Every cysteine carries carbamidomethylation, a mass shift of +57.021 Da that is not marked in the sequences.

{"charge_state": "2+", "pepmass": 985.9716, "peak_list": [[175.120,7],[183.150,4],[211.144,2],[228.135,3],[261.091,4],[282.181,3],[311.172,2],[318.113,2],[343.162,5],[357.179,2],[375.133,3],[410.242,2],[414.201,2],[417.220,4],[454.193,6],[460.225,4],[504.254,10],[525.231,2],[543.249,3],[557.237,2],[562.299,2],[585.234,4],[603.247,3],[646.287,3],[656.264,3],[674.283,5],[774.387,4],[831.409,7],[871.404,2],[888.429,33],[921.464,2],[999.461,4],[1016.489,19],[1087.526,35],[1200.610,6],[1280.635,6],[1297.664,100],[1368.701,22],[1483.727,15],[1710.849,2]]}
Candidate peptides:
1. MEGGLDAPIAQGGGNVSGGQR 99%
Modifications: none; Elemental formula: C79H131N27O30S; Calculated mass: 1969.9276 Da; Mass error: +0.5 ppm; Share of listed intensity explained: 92%; Cleavages seen: 15 of 20; Source protein: ABC transporter ATP-binding protein (SRIMR7_16585, A0ABY3Z148); Observed mass: 1969.929 Da
Peak annotations: y1 (175.12), y4 (417.22), y5 (504.25), y8 (774.39), y9 (831.41), y10 (888.43), y11 (1016.49), y12 (1087.53), y13 (1200.61), y14 (1297.66), y15 (1368.70), y16 (1483.73), y19 (1710.85), b2 (261.09), b3 (318.11), b4 (375.13), b6 (603.25), b7 (674.28), y10-NH3 (871.40), y11-NH3 (999.46), y14-NH3 (1280.64), b6-H2O (585.23), a7 (646.29), PI-CO internal (183.15), PI internal (211.14), GGL internal (228.14), API internal (282.18), GGLD internal (343.16), EGGL internal (357.18), PIAQ internal (410.24)

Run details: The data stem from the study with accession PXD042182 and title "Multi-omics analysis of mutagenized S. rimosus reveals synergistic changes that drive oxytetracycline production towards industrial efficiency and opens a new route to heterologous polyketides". Organism: Streptomyces rimosus subsp. rimosus. The sample: material: cells. Protein digestion was performed with trypsin. The instrument used was Q Exactive HF. The peak lists were processed by MaxQuant, which moves fragments of known charge to their 1+ m/z.